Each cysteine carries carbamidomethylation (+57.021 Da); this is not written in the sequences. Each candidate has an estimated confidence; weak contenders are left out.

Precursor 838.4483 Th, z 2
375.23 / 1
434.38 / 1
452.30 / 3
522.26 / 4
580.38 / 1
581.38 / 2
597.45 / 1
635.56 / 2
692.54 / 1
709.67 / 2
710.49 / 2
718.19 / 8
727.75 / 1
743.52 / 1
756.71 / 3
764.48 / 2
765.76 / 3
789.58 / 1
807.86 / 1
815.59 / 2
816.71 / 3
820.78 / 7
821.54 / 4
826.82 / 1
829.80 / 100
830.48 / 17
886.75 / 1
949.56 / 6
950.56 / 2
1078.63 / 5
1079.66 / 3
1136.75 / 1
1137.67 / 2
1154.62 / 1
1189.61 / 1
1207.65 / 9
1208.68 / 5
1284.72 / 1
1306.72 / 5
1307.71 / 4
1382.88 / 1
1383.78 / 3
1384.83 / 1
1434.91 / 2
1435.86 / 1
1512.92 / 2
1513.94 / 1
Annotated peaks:
375.23	y3
522.26	y4
764.48	y6
949.56	y8
1078.63	y9
1207.65	y10
1306.72	y11
1434.91	y12
718.19	y12^2
1154.62	b10
452.30	b4-NH3
1137.67	b10-NH3
1383.78	b12-NH3
829.80	precursor-H2O^2
950.56	y8 isotope
1079.66	y9 isotope
1208.68	y10 isotope
1307.71	y11 isotope
1384.83	b12-NH3 isotope
1435.86	y12 isotope
Best candidate: QIKVEEGQEIFVEK, 99%
Elemental formula: C75H122N18O25
Precursor mass error: -0.5 ppm
Backbone bonds with an ion: 8 of 13
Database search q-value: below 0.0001
Source protein: Large ribosomal subunit protein bL21 (rplU, A6QHI9)
Organism: Staphylococcus aureus
Residues whose order the peaks leave open: Q1-I2, G7-Q8, E9-I10, V12-K14

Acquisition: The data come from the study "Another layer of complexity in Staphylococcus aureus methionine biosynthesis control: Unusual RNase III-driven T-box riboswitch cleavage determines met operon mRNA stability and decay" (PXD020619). This sample is of Staphylococcus aureus subsp. aureus str. Newman origin. Sample details: strain: Newman; material: cells; medium: chemically defined medium without methionine; treatment: methionine addition after methionine deprivation; dose: 10 mM methionine; time: 240 min after methionine addition; method: Orbitrap Elite, label-free. Peptides were generated by digestion with trypsin. Fragmentation was carried out by CID. Fragment masses are of low resolution, good to about 0.5 m/z.